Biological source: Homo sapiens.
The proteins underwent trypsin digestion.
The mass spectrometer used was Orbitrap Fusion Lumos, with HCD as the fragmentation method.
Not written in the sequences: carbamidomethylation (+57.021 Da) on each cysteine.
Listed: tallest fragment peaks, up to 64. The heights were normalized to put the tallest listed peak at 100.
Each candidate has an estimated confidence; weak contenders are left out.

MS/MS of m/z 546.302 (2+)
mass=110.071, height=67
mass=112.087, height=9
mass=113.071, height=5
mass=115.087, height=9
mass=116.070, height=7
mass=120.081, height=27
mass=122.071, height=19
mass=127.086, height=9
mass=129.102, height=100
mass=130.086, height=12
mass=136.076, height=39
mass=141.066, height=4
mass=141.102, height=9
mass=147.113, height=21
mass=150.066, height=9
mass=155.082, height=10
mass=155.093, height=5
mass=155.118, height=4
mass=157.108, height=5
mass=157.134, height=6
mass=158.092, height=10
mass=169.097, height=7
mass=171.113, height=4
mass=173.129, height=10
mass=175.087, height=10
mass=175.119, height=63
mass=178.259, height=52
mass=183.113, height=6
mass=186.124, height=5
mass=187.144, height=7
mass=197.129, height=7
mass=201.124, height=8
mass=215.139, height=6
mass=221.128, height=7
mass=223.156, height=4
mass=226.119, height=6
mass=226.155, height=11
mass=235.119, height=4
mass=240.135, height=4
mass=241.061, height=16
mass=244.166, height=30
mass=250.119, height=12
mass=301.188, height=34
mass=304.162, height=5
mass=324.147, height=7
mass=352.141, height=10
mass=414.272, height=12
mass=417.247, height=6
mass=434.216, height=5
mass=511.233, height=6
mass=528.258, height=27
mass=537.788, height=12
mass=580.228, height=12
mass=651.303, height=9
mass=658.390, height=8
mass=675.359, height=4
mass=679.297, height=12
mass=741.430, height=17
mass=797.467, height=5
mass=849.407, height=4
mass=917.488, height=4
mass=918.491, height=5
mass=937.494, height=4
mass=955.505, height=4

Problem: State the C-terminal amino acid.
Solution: Arginine, symbol R.

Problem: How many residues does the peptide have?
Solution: Number of residues: 8.

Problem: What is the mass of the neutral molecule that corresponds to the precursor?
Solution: From (m/z − 1.00728) × 2 we get 1090.589 Da.

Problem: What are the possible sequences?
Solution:
  NYRQLLER: near certain, 98%

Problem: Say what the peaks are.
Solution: {"175.12": "y1", "304.16": "y2", "417.25": "y3", "658.39": "y5", "434.22": "b3", "675.36": "b5", "917.49": "b7", "157.11": "y1-H2O", "158.09": "y1-NH3", "797.47": "y6-NH3", "250.12": "a2", "537.79": "parent-NH3^2", "112.09": "imm. R-NH3", "136.08": "imm. Y", "918.49": "b7+i"}

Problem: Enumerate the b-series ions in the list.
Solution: b3, b5 and b7.